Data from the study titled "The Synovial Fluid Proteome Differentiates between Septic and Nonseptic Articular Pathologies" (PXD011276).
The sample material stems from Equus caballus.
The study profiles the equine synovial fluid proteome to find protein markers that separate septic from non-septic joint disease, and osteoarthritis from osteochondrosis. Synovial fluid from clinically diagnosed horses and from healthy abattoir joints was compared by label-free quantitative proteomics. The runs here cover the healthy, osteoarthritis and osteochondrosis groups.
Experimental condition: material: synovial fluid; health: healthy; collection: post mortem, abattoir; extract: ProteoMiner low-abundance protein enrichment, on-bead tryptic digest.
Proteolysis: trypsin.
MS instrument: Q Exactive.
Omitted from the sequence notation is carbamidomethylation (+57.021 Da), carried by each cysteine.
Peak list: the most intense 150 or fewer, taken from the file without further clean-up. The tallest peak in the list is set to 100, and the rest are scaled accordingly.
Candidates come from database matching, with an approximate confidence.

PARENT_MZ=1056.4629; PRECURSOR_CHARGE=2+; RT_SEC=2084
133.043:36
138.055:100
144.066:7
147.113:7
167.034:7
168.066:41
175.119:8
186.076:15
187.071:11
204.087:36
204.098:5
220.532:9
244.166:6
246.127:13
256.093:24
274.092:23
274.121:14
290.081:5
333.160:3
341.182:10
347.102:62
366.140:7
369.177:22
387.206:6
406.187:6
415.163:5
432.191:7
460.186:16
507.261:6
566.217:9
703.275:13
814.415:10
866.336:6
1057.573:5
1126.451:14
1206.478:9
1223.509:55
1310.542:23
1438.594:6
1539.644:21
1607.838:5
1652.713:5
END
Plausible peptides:
  GECLITQSPPYYHCACR (confidence 99%)
Error: +4.2 ppm
Intensity explained: 45%
Bond coverage: 13 of 16
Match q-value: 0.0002
Assigned peaks: {"175.119": "y1 +R", "406.187": "y3 +AC", "566.217": "y4 +C", "703.275": "y5 +H", "866.336": "y6 +Y", "1126.451": "y8 +PY", "1223.509": "y9 +P", "1310.542": "y10 +S", "1438.594": "y11 +Q", "1539.644": "y12 +T", "1652.713": "y13 +I", "187.071": "b2 +GE", "347.102": "b3 +C", "460.186": "b4 +L", "1206.478": "y9-NH3", "432.191": "a4", "387.206": "CLI internal", "133.043": "imm(C(cam))"}